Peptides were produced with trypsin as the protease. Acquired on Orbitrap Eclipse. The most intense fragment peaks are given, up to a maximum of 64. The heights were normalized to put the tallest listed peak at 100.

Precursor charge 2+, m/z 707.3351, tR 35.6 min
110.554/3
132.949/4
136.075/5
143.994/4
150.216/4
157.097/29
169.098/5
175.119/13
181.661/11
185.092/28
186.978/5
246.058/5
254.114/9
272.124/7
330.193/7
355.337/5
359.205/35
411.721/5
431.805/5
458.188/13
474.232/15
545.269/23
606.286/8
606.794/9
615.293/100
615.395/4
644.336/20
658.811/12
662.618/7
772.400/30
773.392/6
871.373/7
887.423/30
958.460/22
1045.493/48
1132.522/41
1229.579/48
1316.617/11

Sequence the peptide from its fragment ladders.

Taking the precursor at m/z 707.3351 with its charge of 2+, we get a neutral mass of 1412.656 Da.

y series | from C-terminus | start H2O + H+ (19.018):
y1 175.119: +156.101 = R
y3 359.205: +184.086 = possibly P + S (order not shown)
y4 474.232: +115.027 = D
y5 545.269: +71.037 = A
y6 644.336: +99.067 = V
y7 772.400: +128.064 = Q
y8 887.423: +115.023 = D
y9 958.460: +71.037 = A
y10 1045.493: +87.033 = S
y11 1132.522: +87.029 = S
y12 1229.579: +97.057 = P
y13 1316.617: +87.038 = S
From: last y ion; to: whole peptide (MH+); difference: 97.05 = P

That gives PSPSSADQVAD<gap 184.086>R; these steps do not settle the rest.

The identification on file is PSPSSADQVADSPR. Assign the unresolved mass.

SP weighs 184.085, for the gap of 184.086.
Whole peptide: calculated 1412.653 Da, measured 1412.656.

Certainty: very strong
Peaks accounted for: a(2) at 157.097; y(1) at 175.119; b(2) at 185.092; int(SPS-H2O) at 254.114; int(SPS) at 272.124; y(3) at 359.205; int(PSSAD) at 458.188; y(4) at 474.232; y(5) at 545.269; y(12)-H2O++ at 606.286; y(12)++ at 615.293; y(6) at 644.336; y(13)++ at 658.811; y(7) at 772.400; y(8) at 887.423; y(9) at 958.460; y(10) at 1045.493; y(11) at 1132.522; y(12) at 1229.579; y(13) at 1316.617